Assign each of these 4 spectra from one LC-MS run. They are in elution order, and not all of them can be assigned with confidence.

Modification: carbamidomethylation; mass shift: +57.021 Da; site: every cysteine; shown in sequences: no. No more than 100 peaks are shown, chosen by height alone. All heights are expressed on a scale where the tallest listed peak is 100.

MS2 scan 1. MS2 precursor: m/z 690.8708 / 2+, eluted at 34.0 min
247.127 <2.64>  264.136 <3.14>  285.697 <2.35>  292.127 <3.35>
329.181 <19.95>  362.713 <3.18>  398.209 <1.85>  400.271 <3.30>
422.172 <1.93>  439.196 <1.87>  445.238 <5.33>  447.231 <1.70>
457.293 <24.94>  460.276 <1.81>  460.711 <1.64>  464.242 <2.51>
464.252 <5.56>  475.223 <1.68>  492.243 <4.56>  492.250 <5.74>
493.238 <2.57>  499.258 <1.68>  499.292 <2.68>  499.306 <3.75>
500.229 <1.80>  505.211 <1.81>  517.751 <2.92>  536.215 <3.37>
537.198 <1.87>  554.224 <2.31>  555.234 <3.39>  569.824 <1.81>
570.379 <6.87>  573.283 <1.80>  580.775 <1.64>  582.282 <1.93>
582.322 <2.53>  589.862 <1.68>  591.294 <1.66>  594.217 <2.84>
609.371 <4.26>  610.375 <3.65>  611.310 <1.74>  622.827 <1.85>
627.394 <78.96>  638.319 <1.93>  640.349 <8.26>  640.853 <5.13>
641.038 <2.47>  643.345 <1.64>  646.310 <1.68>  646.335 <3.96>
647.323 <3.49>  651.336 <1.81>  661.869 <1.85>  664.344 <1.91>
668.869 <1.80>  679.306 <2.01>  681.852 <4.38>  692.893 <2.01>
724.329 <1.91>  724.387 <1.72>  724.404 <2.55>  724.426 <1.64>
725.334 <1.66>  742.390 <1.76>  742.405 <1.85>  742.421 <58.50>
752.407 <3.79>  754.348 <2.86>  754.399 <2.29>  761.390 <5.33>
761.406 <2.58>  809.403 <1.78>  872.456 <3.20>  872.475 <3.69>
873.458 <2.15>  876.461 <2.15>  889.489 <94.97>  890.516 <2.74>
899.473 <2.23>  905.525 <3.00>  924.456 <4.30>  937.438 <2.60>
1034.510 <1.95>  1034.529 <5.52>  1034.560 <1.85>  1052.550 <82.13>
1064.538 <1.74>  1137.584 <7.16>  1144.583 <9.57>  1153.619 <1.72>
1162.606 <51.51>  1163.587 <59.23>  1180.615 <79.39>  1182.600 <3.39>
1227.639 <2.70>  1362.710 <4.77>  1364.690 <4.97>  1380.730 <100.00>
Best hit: TVQYFDGLGRPK - 99%
Matched intensity: 80% | Bond coverage: 10 of 11 | Measured neutral mass: 1379.727 Da | Residues the ladder does not order: P11-K12
Assignments: 1380.730 -> parent, 889.489 -> y8, 1052.550 -> y9, 1180.615 -> y10, 627.394 -> y6, 1163.587 -> y10-NH3, 742.421 -> y7, 1162.606 -> y10-H2O, 457.293 -> y4, 329.181 -> b3, 640.349 -> y11++, 1137.584 -> b10, 570.379 -> y5, 464.252 -> a4, 1034.529 -> y9-H2O, 640.853 -> y11++ 13C, 492.243 -> b4, 681.852 -> parent-H2O++, 924.456 -> b8, 292.127 -> int. QY, 400.271 -> y3, 872.456 -> y8-NH3, 362.713 -> y7-H2O++, 264.136 -> int. QY-CO, 754.348 -> b6, 724.404 -> y7-H2O, 554.224 -> int. QYFD, 873.458 -> y8-NH3 13C, 439.196 -> int. QYF, 475.223 -> b4-NH3

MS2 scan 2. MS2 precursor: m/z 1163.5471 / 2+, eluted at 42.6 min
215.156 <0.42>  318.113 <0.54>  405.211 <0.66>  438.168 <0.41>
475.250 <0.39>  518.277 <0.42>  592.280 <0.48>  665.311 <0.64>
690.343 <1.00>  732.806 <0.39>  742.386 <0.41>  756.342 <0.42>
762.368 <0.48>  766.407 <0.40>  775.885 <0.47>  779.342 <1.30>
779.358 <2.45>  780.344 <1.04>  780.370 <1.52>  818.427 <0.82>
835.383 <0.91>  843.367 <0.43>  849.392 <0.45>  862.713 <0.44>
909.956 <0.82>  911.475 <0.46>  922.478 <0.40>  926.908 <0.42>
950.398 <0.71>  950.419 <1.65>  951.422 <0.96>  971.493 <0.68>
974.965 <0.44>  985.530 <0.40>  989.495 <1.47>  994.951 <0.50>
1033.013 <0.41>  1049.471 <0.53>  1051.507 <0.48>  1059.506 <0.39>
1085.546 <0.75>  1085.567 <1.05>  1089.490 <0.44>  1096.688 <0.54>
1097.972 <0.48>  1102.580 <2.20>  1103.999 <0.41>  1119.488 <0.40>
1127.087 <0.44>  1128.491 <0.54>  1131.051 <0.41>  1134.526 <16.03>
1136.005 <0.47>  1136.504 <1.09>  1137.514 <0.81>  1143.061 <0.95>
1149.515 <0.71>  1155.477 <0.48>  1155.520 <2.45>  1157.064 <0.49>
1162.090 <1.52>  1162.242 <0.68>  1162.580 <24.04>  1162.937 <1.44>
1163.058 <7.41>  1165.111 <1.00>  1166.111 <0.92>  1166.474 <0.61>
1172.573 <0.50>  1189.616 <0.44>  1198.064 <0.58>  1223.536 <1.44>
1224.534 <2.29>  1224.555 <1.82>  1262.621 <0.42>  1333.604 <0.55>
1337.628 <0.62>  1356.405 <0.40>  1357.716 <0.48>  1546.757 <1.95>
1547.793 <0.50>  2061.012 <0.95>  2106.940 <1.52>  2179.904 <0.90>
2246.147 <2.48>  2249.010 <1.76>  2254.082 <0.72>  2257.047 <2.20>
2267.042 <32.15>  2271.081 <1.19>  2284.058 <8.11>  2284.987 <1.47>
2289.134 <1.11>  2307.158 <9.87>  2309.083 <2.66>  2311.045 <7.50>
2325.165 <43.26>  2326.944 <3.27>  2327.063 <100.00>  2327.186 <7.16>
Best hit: TYIETGNPLISSVNSSDADN[Deamidated]VK as its M+1 isotope - 30% / TYIETGNPLISSVN[Deamidated]SSDADNVK as its M+1 isotope - 30%
Measured neutral mass: 2325.080 Da (M+1 peak)
Assignments, taking the likeliest candidate: 1163.058 -> parent++, 779.358 -> b7, 1224.534 -> y12 13C, 1102.580 -> b10, 1546.757 -> y15, 950.419 -> y9, 989.495 -> b9, 1223.536 -> y12, 1136.504 -> y11, 1085.567 -> b10-NH3, 951.422 -> y9 13C, 2061.012 -> y20, 1137.514 -> y11 13C, 971.493 -> b9-H2O, 665.311 -> b6, 1049.471 -> y10, 1172.573 -> b11-NH3, 1357.716 -> b13-H2O, 1189.616 -> b11, 1119.488 -> y11-NH3

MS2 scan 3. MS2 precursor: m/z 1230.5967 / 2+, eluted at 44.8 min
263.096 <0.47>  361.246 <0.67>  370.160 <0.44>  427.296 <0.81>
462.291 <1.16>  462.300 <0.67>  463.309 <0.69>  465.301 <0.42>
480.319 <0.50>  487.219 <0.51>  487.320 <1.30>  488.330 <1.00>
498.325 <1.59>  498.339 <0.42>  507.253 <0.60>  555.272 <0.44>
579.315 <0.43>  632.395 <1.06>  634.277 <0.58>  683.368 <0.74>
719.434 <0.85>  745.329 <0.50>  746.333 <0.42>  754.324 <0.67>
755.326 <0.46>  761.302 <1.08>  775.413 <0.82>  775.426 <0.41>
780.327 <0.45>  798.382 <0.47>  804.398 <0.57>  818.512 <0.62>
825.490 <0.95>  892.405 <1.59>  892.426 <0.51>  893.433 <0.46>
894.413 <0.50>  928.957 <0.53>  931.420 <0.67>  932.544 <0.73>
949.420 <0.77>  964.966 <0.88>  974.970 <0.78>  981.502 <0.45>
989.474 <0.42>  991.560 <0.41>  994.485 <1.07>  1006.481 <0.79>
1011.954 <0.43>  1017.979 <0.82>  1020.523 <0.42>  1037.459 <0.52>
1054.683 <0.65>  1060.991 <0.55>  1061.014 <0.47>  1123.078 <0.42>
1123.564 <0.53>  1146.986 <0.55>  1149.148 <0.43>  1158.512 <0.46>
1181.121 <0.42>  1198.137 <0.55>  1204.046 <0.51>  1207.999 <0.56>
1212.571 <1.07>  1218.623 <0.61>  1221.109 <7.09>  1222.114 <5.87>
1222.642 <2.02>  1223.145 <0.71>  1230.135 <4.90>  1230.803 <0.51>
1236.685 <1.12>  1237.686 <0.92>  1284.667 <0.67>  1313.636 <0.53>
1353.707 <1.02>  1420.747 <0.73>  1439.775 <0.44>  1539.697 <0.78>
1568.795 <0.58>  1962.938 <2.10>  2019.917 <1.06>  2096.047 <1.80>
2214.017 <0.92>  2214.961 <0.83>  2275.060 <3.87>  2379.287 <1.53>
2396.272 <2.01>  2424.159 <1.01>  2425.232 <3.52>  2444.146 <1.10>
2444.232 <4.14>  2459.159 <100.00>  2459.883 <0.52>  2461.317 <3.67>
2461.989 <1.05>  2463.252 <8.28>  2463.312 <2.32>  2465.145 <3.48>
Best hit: EYATGQEIGSADFTGN[Deamidated]VSAVTITK - 40% / EYATGQEIGSADFTGNVSAVTITK as its M+1 isotope - 15%
Measured neutral mass: 2459.179 Da
Assignments, taking the likeliest candidate: 892.405 -> b8, 462.291 -> y4, 761.302 -> b7-H2O, 632.395 -> y6, 1353.707 -> y13, 719.434 -> y7, 949.420 -> b9, 361.246 -> y3, 931.420 -> b9-H2O, 818.512 -> y8, 1568.795 -> y16, 989.474 -> y20-H2O++

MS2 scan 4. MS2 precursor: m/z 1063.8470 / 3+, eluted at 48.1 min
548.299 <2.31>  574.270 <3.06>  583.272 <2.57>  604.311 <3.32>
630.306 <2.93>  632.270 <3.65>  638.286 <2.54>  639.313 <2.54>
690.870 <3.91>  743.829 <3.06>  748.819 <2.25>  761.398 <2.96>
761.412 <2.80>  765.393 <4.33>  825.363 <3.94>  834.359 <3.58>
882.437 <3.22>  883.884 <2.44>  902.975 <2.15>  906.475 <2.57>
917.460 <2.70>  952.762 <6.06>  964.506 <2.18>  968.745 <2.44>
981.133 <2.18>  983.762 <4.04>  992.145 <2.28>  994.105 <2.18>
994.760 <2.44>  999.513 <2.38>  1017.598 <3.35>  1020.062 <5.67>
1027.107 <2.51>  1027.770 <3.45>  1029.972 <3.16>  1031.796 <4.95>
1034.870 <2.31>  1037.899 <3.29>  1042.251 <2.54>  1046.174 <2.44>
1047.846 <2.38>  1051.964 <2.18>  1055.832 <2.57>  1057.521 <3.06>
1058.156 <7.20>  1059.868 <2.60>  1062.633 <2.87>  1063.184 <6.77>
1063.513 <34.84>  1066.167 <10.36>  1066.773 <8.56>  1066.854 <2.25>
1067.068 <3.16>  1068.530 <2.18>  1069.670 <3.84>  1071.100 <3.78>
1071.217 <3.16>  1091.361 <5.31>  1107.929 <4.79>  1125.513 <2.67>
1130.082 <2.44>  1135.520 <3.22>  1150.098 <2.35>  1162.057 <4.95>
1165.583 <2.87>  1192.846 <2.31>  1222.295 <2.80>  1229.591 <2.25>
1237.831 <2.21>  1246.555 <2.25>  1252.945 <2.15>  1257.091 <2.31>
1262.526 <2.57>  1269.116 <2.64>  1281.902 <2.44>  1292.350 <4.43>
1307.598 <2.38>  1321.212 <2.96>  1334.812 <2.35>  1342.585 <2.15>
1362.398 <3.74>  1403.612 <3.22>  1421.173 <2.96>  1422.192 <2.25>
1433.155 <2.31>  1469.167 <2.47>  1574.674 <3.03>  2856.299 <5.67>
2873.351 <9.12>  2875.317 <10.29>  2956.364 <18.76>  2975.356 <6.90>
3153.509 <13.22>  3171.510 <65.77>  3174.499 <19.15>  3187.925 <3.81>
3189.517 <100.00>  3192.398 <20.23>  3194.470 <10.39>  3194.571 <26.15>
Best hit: no peptide assigned
Measured neutral mass: 3188.519 Da

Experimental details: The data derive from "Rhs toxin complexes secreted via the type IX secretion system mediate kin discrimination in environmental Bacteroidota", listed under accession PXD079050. Organism: Chryseobacterium nematophagum. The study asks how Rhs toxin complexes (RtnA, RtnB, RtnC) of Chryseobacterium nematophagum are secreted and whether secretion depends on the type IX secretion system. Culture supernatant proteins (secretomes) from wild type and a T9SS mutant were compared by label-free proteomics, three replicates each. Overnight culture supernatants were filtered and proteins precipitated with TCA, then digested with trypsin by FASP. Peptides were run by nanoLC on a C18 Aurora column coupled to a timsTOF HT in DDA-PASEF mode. The sample: material: culture supernatant (secreted proteins); genotype: wild type; time: overnight culture; extract: TCA precipitation. The protease used was trypsin. Spectra from timsTOF HT.